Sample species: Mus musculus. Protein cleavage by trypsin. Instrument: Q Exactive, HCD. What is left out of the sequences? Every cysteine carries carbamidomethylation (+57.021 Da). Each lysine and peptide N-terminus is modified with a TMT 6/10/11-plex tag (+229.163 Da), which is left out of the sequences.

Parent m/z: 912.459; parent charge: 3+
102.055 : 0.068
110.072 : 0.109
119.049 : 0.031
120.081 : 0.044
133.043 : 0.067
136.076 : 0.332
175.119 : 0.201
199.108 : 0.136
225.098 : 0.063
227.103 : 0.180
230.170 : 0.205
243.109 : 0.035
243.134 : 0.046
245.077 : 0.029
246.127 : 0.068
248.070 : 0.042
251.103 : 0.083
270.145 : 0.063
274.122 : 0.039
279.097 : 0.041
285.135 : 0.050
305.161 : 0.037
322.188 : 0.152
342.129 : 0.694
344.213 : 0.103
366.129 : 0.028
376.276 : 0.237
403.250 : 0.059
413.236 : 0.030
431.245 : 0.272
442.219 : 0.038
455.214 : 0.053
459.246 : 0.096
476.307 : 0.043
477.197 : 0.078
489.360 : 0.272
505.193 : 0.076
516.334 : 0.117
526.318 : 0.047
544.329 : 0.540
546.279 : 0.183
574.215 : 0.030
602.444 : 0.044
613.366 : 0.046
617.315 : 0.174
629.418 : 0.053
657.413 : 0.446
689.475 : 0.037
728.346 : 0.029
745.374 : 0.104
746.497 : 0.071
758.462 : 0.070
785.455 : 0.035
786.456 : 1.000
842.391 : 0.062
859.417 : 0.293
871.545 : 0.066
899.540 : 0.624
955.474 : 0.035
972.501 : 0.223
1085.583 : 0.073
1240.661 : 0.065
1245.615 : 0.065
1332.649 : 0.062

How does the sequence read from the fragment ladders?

Precursor m/z = 912.459, charge = 3+, neutral mass = 2734.355 Da.

With water plus a proton (19.018) as the starting point, the y ladder from the C-terminus reads:
y1 175.119: +156.101 = R
y2 322.188: +147.069 = F
y3 459.246: +137.058 = H
y4 546.279: +87.033 = S
y5 617.315: +71.036 = A
y6 745.374: +128.059 = Q
y7 859.417: +114.043 = N
y8 972.501: +113.084 = L/I
y9 1085.583: +113.082 = L/I
y10 1245.615: +160.032 = C(+57.02)
y11 1332.649: +87.034 = S
Intact peptide (MH+) less the final y ion: 1402.71 = a stretch that the mass alone does not identify

b series read N-terminus first; origin at a proton (1.007):
b1 344.213: +343.206 = N with the terminal +229.16
b2 431.245: +87.032 = S
b3 544.329: +113.084 = L/I
b4 657.413: +113.084 = L/I
b5 786.456: +129.043 = E
b6 899.540: +113.084 = L/I
b? 1240.661: +341.121 = a stretch that the mass alone does not identify

Between the cleavages of b 1240.661 and y 1332.649, by the precursor mass: 163.06 = Y

These steps get as far as NSLLEL[341.121]YSCLLNQASHFR, leaving the gaps open. L stands for leucine or isoleucine, which have the same mass.

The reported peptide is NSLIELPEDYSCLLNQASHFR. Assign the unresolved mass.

341.121 Da is PED, whose residues add up to 341.122.
Peptide mass: 2734.359 Da (calculated).

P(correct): 0.99
What each peak is: E immonium at 102.055, H immonium at 110.072, F immonium at 120.081, C(cam) immonium at 133.043, Y immonium at 136.076, y_1 at 175.119, internal PE-CO at 199.108, internal SH at 225.098, internal PE at 227.103, tag ion at 230.170, internal NQ at 243.109, internal IE at 243.134, internal ED at 245.077, internal CL-CO at 246.127, internal SC at 248.070, internal YS at 251.103, internal CL at 274.122, internal DY at 279.097, internal HF at 285.135, y_2-NH3 at 305.161, y_2 at 322.188, internal PED at 342.129, b_1 at 344.213, internal DYS at 366.129, a_2 at 403.250, b_2-H2O at 413.236, b_2 at 431.245, y_3-NH3 at 442.219, internal LPED at 455.214, y_3 at 459.246, internal PEDY at 505.193, a_3 at 516.334, b_3-H2O at 526.318, b_3 at 544.329, y_4 at 546.279, y_5 at 617.315, a_4 at 629.418, b_4 at 657.413, y_6-NH3 at 728.346, y_6 at 745.374, a_5 at 758.462, b_5 at 786.456, y_7-NH3 at 842.391, y_7 at 859.417, a_6 at 871.545, b_6 at 899.540, y_8-NH3 at 955.474, y_8 at 972.501, y_9 at 1085.583, b_9 at 1240.661, y_10 at 1245.615, y_11 at 1332.649